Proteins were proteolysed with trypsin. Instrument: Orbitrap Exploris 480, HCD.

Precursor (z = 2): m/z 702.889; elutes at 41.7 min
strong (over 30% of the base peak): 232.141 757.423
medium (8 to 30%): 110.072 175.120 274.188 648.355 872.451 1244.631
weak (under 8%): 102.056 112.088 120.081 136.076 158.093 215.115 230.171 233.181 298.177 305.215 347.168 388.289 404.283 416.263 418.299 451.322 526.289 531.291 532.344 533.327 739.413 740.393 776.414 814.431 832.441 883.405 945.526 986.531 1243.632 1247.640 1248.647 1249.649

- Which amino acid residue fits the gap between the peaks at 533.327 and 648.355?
  The gap comes to 115.028. The residue that fits is aspartate (D), residue mass 115.027.

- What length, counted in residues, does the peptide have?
  Length: 10 residues.

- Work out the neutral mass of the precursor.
  Mass (neutral) 1403.763 Da, computed as (m/z − 1.00728) × 2.

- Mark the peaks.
  175.120 is y_1 | 232.141 is y_2 | 347.168 is y_3 | 757.423 is y_7 | 872.451 is y_8 | 418.299 is b_1 | 533.327 is b_2 | 648.355 is b_3 | 832.441 is b_5 | 945.526 is b_6 | 158.093 is y_1-NH3 | 215.115 is y_2-NH3 | 739.413 is y_7-H2O | 740.393 is y_7-NH3 | 814.431 is b_5-H2O | 298.177 is int PSL | 526.289 is int PSLLD | 112.088 is R-NH3 immonium | 305.215 is cleaved tag

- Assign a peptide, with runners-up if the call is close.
  [TMTpro]-LDDPSLLDGR (prob. 99%)